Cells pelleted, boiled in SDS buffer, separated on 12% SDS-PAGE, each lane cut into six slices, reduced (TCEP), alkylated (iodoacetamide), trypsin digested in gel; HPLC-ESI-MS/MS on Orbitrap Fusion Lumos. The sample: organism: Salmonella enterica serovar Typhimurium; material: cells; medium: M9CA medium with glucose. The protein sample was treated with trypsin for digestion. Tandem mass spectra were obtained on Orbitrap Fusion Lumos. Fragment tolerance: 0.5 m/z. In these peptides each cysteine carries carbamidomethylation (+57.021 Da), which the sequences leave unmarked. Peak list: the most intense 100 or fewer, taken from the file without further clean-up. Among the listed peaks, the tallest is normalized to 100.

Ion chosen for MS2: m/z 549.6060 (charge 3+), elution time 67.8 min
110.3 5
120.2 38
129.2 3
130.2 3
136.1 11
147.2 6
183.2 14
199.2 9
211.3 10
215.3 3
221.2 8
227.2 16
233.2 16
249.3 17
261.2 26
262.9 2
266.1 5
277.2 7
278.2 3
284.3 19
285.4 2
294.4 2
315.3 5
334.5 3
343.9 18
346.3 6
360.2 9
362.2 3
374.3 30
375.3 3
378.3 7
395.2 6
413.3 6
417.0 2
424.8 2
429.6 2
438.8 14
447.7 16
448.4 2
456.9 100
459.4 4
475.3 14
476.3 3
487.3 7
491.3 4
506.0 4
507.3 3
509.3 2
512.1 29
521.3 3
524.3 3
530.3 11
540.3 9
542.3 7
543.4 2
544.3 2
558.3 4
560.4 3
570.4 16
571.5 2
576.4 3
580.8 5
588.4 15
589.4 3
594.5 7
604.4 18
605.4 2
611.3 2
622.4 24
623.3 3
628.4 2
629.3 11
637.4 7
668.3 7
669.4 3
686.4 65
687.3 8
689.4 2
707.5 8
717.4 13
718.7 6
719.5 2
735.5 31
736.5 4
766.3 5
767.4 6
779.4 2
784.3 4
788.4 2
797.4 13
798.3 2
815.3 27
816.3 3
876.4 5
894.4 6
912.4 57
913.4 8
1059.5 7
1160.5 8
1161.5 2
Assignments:
147.2,y1
284.3,y2
413.3,y3
542.3,y4
629.3,y5
686.4,y6
343.9,y6 2+
815.3,y7
912.4,y8
456.9,y8 2+
1059.5,y9
530.3,y9 2+
1160.5,y10
580.8,y10 2+
637.4,y11 2+
767.4,y13 2+
512.1,y13 3+
211.3,b2
374.3,b3
487.3,b4
588.4,b5
735.5,b6
129.2,y1-H2O
524.3,y4-H2O
611.3,y5-H2O
668.3,y6-H2O
797.4,y7-H2O
894.4,y8-H2O
447.7,y8-H2O 2+
570.4,b5-H2O
717.4,b6-H2O
183.2,a2
346.3,a3
707.5,a6
120.2,immonium F
136.1,immonium Y
375.3,b3 iso1
543.4,y4 iso1
571.5,b5-H2O iso1
589.4,b5 iso1
687.3,y6 iso1
736.5,b6 iso1
816.3,y7 iso1
913.4,y8 iso1
1161.5,y10 iso1
Hits:
1. LPYITFPEGSEEHK (0.99)
Mods: none
Molecular formula: C76H111N17O24
Calculated monoisotopic mass: 1645.7988 Da
Error: -1.6 ppm
Intensity explained: 67%
Bonds covered: 13 of 13
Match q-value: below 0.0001
Measured neutral mass: 1645.796 Da